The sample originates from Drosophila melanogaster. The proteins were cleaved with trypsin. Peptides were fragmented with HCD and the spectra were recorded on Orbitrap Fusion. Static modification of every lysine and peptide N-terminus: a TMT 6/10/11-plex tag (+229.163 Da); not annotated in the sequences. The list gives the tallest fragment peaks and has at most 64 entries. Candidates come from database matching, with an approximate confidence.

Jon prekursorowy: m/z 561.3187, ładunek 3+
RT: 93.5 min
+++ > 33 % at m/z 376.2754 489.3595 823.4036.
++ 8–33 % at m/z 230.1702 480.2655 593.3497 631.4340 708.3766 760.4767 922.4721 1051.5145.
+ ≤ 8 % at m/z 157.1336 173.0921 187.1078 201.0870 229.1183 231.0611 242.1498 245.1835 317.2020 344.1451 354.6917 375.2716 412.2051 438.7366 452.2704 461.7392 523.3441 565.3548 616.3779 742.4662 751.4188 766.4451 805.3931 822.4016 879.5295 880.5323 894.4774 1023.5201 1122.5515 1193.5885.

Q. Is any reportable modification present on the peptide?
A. No.

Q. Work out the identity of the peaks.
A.
173.0921	int EA-CO
201.0870	int EA
229.1183	int LD
230.1702	cleaved tag
231.0611	int DD
245.1835	y(2) 2+
317.2020	b(1)
344.1451	int LDD
376.2754	y(1)
452.2704	a(2)
480.2655	b(2)
489.3595	y(2)
565.3548	a(3)
593.3497	b(3)
631.4340	y(4)
708.3766	b(4)
742.4662	y(5)-H2O
760.4767	y(5)
805.3931	b(5)-H2O
823.4036	b(5)
894.4774	a(6)
922.4721	b(6)
1023.5201	a(7)
1051.5145	b(7)
1122.5515	b(8)
1193.5885	b(9)

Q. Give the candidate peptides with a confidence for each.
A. SYLDDVEAAIK
Match probability: 0.99
Other contenders: none

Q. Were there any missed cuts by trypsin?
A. Zero.

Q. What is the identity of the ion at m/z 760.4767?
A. The identity of the m/z 760.4767 peak is y(5): the last 5 residues (EAAIK), charge 1+.

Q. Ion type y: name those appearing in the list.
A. y1, y2, y4 and y5.